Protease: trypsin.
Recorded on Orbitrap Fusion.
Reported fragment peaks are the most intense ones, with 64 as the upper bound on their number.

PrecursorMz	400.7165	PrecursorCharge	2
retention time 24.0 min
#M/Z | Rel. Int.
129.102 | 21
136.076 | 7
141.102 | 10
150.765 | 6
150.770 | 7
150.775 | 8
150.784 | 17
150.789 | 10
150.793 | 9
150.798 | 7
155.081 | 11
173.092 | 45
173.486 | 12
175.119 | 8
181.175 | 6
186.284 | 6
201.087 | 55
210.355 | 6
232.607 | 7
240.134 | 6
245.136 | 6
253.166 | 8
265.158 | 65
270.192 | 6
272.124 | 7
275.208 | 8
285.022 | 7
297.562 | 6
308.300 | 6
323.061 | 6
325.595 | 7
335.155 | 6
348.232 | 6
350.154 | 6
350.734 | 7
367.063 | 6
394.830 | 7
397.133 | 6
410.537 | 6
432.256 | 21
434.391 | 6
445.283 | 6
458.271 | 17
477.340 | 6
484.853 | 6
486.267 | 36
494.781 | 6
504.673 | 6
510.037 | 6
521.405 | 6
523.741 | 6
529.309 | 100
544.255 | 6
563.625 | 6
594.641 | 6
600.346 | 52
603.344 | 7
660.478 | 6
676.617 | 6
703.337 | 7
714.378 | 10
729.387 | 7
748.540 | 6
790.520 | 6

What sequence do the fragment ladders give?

With a charge of 2+, the precursor at m/z 400.7165 amounts to 799.418 Da as a neutral molecule.

y series | from C-terminus | start H2O + H+ (19.018):
y1 175.119: +156.101 = R
y(n) 432.256: +257.137 = a mass that would fit E + K, or R + T
y(n) 529.309: +97.053 = P
y(n) 600.346: +71.037 = A
y(n) 729.387: +129.041 = E
Gap from the last y ion to MH+: 71.04 = A

Take a proton (1.007) as the start and read the b series from the N-terminus:
b2 201.087: +200.080 = a mass that would fit A + E, or C + P
b3 272.124: +71.037 = A

What the steps support is AEAP{257.137}R; they leave the rest open.

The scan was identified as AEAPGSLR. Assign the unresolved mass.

The gap of 257.137 is GSL, calculated 257.138.
Whole peptide: calculated 799.419 Da, measured 799.418.

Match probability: 99%
Annotation: 529.309 [y5]; 265.158 [y5++]; 201.087 [b2]; 600.346 [y6]; 173.092 [a2]; 432.256 [y4]; 155.081 [int PG]; 175.119 [y1]; 729.387 [y7]; 272.124 [b3]; 270.192 [y2-H2O]